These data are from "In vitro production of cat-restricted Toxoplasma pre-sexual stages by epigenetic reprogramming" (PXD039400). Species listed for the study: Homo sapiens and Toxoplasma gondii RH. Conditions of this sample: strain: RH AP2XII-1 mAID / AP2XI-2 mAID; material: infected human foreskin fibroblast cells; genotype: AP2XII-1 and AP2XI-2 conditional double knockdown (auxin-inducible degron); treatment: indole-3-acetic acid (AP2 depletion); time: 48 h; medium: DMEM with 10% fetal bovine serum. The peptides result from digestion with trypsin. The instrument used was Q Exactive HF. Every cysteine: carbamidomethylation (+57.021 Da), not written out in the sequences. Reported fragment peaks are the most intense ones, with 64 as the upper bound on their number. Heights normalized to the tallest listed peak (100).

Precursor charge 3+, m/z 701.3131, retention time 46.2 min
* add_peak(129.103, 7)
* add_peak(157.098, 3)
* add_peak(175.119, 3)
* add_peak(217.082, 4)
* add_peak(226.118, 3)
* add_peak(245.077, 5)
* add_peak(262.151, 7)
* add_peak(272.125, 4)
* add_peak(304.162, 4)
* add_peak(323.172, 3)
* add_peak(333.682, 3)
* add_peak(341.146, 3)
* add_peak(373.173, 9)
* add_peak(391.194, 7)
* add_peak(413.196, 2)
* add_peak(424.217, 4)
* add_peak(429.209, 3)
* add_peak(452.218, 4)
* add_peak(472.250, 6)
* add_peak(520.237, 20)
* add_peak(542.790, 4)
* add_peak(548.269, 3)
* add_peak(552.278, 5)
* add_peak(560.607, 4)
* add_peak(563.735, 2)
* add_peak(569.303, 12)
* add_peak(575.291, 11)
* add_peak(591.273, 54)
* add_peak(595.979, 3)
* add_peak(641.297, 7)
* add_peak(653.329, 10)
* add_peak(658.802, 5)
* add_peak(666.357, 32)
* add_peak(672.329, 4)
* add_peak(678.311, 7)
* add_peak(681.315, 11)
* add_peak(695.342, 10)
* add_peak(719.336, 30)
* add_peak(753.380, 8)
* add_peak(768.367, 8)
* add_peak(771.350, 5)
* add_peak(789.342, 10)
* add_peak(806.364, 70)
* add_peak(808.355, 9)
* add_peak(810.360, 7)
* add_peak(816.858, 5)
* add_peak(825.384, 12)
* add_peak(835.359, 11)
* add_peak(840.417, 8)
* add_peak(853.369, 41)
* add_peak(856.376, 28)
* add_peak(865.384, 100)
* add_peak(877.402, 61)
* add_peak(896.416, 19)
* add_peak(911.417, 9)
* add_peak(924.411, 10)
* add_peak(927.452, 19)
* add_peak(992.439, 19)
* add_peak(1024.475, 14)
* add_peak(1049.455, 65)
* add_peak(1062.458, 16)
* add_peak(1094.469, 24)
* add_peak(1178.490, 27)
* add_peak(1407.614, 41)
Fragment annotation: y1+ = 175.119, y2+ = 262.151, y3+ = 391.194, y4+ = 520.237, y5+ = 591.273, y6+ = 719.336, y7+ = 806.364, y8+ = 877.402, y9+ = 992.439, y10+ = 1049.455, y11+ = 1178.490, y13+ = 1407.614, y15++ = 816.858, y16++ = 865.384, b2+ = 157.098, b3+ = 272.125, b4+ = 373.173, b7+ = 695.342, y7-NH3+ = 789.342, y15-NH3++ = 808.355, y16-H2O++ = 856.376, b5-H2O+ = 452.218, b7-NH3+ = 678.311, a2+ = 129.103, internal-DT = 217.082, internal-PQ = 226.118, internal-PPQ = 323.172, internal-TPPQ = 424.217, internal-PPQTQ = 552.278
Putative peptide: GVDTPPQTQEGDASQAEESR (99%)
Chemical formula: C83H132N26O38; Error: -1.0 ppm; Intensity explained: 64%; Bonds covered: 16 of 19; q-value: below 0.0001; Neutral mass: 2100.917 Da; Order not shown by the fragments: G1-V2, P6-Q7, T8-Q9
Probable second peptide in the scan: LPSSSTTNASPPKHDPPCSSSPPPAER (4+), giving y2+ = 304.162, y4+ = 472.250, y5+ = 569.303, y6+ = 666.357, y9+ = 927.452